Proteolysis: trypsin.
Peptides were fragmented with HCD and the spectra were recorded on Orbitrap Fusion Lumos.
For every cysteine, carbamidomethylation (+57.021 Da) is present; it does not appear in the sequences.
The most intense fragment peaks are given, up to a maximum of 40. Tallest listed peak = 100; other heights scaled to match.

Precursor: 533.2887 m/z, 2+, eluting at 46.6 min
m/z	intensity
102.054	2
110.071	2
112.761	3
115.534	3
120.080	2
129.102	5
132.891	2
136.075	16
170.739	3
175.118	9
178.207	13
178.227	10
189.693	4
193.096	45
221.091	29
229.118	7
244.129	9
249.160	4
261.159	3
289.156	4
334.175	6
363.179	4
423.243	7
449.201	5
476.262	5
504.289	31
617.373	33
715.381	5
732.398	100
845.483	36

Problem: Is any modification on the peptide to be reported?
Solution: Yes: a diglycine remnant of ubiquitin on K7.

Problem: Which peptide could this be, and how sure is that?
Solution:
1) GYIDLSK(+114.04)R [confident]

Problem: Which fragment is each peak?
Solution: 136.075: imm Y, 175.118: y1, 193.096: a2, 221.091: b2, 229.118: internal-ID, 334.175: b3, 423.243: y6++, 449.201: b4, 504.289: y3, 617.373: y4, 732.398: y5, 845.483: y6

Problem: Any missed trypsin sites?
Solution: No site was missed.